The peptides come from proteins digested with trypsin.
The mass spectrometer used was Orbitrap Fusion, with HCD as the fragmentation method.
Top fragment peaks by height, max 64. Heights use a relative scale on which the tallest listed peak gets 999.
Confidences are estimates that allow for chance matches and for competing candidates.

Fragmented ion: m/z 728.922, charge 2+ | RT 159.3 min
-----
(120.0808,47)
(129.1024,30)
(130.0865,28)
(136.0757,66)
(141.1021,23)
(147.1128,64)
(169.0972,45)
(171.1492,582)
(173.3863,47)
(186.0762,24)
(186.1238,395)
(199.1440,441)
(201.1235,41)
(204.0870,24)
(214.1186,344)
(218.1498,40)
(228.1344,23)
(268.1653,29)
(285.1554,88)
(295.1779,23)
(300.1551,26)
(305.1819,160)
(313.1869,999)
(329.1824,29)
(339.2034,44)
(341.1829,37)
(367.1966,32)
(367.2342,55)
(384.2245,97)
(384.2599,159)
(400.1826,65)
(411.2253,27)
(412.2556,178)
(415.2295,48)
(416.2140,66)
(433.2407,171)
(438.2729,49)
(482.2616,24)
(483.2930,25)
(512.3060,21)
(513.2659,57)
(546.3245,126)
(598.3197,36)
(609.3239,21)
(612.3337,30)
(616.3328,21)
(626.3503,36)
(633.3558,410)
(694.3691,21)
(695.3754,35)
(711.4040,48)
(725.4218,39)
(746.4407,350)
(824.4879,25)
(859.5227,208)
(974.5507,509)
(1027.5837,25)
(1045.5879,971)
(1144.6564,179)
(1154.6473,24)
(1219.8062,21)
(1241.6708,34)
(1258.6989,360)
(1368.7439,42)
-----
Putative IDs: {"VVNVADLLSLQSAK": "very strong"}
Modified residues: none
Chemical formula: C64H113N17O21
Monoisotopic mass: 1455.8297 Da
Share of listed intensity explained: 89%
Backbone bonds with an ion: 12 of 13
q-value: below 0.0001
Neutral mass: 1455.829 Da
Order taken from the database: none
Fragment ions: y_1-H2O (129.10), y_1-NH3 (130.09), y_1 (147.11), a_2 (171.15), internal VN-CO (186.12), b_2 (199.14), y_2-NH3 (201.12), internal VN (214.12), y_2 (218.15), internal NVA (285.16), b_3-H2O (295.18), internal ADL (300.16), y_3 (305.18), b_3 (313.19), internal SLQ (329.18), internal VNVA (384.22), a_4 (384.26), internal NVAD (400.18), b_4 (412.26), y_4-H2O (415.23), y_4-NH3 (416.21), y_4 (433.24), b_5 (483.29), y_5 (546.32), b_6 (598.32), y_6-NH3 (616.33), y_6 (633.36), b_7 (711.40), y_7 (746.44), b_8 (824.49), y_8 (859.52), y_9 (974.55), y_10-H2O (1027.58), y_10 (1045.59), y_11 (1144.66), y_12-NH3 (1241.67), y_12 (1258.70)